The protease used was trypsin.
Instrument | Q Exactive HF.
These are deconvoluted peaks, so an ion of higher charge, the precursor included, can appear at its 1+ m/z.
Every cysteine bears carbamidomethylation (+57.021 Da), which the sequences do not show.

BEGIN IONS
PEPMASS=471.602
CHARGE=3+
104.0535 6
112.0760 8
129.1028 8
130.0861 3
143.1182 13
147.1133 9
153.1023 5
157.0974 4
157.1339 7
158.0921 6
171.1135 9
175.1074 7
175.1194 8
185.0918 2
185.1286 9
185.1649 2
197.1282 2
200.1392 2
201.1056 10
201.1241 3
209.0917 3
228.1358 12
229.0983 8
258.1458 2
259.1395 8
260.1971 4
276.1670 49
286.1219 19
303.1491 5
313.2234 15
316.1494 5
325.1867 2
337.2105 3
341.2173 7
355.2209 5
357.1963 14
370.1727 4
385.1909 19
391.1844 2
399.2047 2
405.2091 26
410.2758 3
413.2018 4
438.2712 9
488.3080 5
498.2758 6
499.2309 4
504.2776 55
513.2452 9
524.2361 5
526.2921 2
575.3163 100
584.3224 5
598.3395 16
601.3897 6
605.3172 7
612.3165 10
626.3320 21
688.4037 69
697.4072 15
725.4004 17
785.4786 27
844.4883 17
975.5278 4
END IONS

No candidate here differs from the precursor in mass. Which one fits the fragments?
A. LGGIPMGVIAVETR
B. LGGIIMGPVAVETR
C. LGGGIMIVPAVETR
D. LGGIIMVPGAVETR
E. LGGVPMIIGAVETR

The peptide is LGGIPMGVIAVETR (A). Ion types: b and y; matched: 14 for A, 8 for B, 7 for C, 8 for D and 7 for E.

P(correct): 99%
Fragment assignments:
* 104.0535 = M immonium
* 129.1028 = int GV-CO
* 143.1182 = a2
* 153.1023 = b2-H2O
* 157.0974 = int GV
* 157.1339 = int IA-CO
* 158.0921 = y1-NH3
* 171.1135 = b2
* 175.1194 = y1
* 185.1286 = int IA
* 200.1392 = a3
* 201.1056 = int PM-CO
* 228.1358 = b3
* 229.0983 = int PM
* 259.1395 = y2-NH3
* 276.1670 = y2
* 286.1219 = int PMG
* 313.2234 = a4
* 325.1867 = int GGIP
* 341.2173 = b4
* 385.1909 = int PMGV
* 399.2047 = int GIPM
* 405.2091 = y3
* 410.2758 = a5
* 438.2712 = b5
* 498.2758 = int PMGVI
* 504.2776 = y4
* 575.3163 = y5
* 598.3395 = a7
* 626.3320 = b7
* 688.4037 = y6
* 697.4072 = a8
* 725.4004 = b8
* 844.4883 = y8
* 975.5278 = y9